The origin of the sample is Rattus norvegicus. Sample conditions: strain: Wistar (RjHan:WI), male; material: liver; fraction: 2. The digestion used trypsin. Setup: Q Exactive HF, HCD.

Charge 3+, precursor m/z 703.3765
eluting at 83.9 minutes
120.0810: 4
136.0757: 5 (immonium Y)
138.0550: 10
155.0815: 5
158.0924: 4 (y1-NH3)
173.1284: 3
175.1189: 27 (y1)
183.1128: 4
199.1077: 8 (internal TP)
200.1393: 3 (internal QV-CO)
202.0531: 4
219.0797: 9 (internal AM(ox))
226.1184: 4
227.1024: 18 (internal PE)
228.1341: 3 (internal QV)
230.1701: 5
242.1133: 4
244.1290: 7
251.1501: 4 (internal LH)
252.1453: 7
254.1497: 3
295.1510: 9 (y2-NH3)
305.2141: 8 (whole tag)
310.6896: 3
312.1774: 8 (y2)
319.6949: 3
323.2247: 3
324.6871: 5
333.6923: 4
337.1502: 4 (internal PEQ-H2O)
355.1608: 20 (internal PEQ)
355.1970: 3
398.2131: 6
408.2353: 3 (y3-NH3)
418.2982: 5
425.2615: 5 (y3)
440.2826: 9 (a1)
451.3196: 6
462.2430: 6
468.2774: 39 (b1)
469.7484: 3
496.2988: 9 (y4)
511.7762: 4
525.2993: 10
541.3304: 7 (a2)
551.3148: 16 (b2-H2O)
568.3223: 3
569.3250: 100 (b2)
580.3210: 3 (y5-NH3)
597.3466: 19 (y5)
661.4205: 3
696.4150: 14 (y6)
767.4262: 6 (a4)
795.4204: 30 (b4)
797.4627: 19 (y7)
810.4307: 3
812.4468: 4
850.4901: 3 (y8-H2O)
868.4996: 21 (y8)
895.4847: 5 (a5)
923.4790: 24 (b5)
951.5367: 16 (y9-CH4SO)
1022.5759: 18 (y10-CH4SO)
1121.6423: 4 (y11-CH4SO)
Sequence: (tmtpro)-YTPEQVAM(ox)ATVTALHR [confident, 99%]
Chemical formula: C86[13C]7H151N23[15N]2O28S; Calculated monoisotopic mass: 2107.1057 Da; Error: +1.0 ppm; Observed mass: 2107.108 Da; Residues whose order the peaks leave open: P3-E4, V6-M8